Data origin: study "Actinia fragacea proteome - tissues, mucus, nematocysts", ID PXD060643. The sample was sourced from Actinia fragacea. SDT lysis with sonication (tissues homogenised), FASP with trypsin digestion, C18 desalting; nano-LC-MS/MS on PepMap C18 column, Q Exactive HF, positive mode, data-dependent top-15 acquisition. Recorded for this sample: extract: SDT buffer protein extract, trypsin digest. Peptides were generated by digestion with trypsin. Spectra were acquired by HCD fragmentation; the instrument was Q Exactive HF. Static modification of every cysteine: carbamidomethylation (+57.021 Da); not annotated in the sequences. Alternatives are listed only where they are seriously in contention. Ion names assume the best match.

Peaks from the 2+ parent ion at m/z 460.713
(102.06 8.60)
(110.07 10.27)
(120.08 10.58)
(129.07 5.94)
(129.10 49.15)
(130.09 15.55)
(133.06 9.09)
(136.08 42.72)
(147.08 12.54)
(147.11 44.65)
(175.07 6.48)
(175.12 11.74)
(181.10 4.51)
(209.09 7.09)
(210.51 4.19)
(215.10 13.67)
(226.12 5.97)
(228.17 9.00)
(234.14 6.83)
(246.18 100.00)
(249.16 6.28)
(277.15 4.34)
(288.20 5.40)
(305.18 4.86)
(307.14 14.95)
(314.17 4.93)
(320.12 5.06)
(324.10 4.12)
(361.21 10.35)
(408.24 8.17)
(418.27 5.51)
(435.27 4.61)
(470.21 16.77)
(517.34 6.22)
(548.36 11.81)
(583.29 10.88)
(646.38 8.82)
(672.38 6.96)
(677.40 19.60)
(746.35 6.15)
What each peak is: 129.10 y1-H2O, 130.09 y1-NH3, 136.08 Y immonium, 147.08 a2, 147.11 y1, 175.07 b2, 307.14 y2, 320.12 b3-H2O, 470.21 y3, 583.29 y4, 746.35 y5
Peptide: SSYLYCK
Conf.: very high, 99%
Calculated mass: 919.4110 Da | Share of listed intensity explained: 41% | Cleavages seen: 5 of 6 | Protein: Fibulin-1-like (LOC116298500, A0A6P8IBI9) | Position in protein: 111-117 | Neutral mass: 919.411 Da